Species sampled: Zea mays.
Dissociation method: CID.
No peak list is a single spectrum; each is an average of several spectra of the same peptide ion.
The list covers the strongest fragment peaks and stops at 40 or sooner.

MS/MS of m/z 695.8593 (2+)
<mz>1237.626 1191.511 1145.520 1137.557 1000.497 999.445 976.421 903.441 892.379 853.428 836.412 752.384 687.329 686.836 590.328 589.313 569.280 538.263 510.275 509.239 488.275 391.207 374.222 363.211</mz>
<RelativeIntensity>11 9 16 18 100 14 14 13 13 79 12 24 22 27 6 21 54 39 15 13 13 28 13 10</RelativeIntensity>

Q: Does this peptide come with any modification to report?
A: No, nothing to report.

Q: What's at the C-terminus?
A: The residue is lysine (K).

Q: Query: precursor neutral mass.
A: 1389.704 Da, which is the difference m/z − 1.00728 multiplied by 2.

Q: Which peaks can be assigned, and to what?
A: 363.211 [a4], 391.207 [b4], 488.275 [y4], 509.239 [b9^2+], 510.275 [a5], 538.263 [b5], 569.280 [y9^2+], 589.313 [y5], 686.836 [parent-18^2+], 687.329 [parent-17^2+], 752.384 [y6], 836.412 [y7-17], 853.428 [y7], 999.445 [b9-18], 1000.497 [y8], 1137.557 [y9], 1145.520 [b10]

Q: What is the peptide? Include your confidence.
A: GPVHFTYTNQVK
Certainty: very strong, 99%

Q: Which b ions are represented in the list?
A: b4, b5, b9 and b10.

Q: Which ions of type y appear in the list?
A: y4, y5, y6, y7, y8 and y9.

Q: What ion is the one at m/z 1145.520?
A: The peak at m/z 1145.520 is b10: the first 10 residues (GPVHFTYTNQ), charge 1+.